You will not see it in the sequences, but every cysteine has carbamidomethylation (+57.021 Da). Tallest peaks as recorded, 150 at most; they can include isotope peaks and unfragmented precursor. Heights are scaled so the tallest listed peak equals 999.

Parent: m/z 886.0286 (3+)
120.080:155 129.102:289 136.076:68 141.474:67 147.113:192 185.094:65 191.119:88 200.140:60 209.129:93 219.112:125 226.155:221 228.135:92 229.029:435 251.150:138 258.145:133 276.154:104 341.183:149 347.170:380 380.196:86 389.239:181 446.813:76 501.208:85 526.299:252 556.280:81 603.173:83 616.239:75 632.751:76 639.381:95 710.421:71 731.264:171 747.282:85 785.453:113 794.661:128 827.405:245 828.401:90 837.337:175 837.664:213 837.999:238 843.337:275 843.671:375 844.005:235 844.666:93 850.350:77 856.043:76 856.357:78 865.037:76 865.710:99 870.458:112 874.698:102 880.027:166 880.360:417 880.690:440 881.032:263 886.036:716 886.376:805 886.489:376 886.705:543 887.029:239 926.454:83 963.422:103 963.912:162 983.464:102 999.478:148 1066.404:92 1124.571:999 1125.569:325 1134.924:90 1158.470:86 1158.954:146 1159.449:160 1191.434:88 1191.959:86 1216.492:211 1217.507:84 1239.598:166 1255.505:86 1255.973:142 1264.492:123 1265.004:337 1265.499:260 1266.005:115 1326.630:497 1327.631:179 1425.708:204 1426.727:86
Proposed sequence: KPDCDDWESGLNAMECALHLEK and a calcium ion in place of two protons (+37.947 Da), position not fixed by the fragments
Confidence: good
Protein match: Ferritin heavy chain (FTH1, P02794) | Position in protein: 88-109 | Species: Homo sapiens
Peak labels:
886.376 → precursor+++ iso1
886.036 → precursor+++
886.705 → precursor+++ iso2
880.690 → precursor-NH3+++ iso1
880.360 → precursor-NH3+++
843.671 → y21+++ iso1
1265.004 → y21++ iso1
129.102 → y1-H2O
843.337 → y21+++
881.032 → precursor-NH3+++ iso2
1265.499 → y21++ iso2
526.299 → y4
844.005 → y21+++ iso2
226.155 → b2
147.113 → y1
389.239 → y3
731.264 → b6
880.027 → precursor-H2O+++
341.183 → b3
999.478 → y8
1255.973 → y21-NH3++
258.145 → y2-H2O
1264.492 → y21++
1266.005 → y21++ iso3
870.458 → y7
276.154 → y2
963.422 → y16++
639.381 → y5
209.129 → b2-NH3
1158.470 → y19++
380.196 → internal HLE
1255.505 → b21++
501.208 → b4
603.173 → internal PDCDD
616.239 → b5
710.421 → y6

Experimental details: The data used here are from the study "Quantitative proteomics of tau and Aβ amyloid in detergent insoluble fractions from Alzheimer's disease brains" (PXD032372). organism=Homo sapiens. The sample: material: frontal cortex; clinical group: Alzheimer's disease. Enzyme used for proteolysis: trypsin. Tandem mass spectra were obtained on Orbitrap Eclipse by means of HCD fragmentation.